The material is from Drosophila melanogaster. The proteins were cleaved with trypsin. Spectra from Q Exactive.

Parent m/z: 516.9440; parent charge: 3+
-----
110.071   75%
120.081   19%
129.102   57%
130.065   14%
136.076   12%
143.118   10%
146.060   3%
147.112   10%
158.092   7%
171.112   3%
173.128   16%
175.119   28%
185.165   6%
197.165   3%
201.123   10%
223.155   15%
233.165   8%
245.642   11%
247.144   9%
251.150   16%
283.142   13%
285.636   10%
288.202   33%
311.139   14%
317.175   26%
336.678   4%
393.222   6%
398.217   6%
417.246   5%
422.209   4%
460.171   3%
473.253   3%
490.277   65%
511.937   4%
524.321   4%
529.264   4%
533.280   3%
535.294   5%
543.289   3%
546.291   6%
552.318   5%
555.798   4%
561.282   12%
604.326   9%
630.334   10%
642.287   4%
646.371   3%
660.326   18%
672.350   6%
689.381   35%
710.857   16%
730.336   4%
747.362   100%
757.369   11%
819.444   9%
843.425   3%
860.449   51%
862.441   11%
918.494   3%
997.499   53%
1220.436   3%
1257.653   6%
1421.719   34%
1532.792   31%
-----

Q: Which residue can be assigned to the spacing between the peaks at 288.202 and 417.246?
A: With a residue mass of 129.043, glutamate (E) matches the gap of 129.044.

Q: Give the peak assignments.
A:
175.119  y1
288.202  y2
417.246  y3
546.291  y4
660.326  y5
747.362  y6
860.449  y7
997.499  y8
555.798  y9++
1257.653  y10
710.857  y11++
552.318  b4
689.381  b5
158.092  y1-NH3
529.264  y4-NH3
730.336  y6-NH3
843.425  y7-NH3
422.209  b3-NH3
535.294  b4-NH3
672.350  b5-NH3
336.678  b5-NH3++
393.222  b6-NH3++
524.321  a4
173.128  internal-IS-CO
201.123  internal-IS
223.155  internal-IH-CO
251.150  internal-IH
283.142  internal-YF-CO
311.139  internal-YF
398.217  internal-FIH
561.282  internal-YFIH
110.071  imm(H)
120.081  imm(F)
136.076  imm(Y)

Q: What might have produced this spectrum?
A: KYFIHISNEELR
Assignment confidence: 0.99

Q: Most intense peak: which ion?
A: m/z 747.362 is identified as y6, representing the last 6 residues (SNEELR), charge 1+.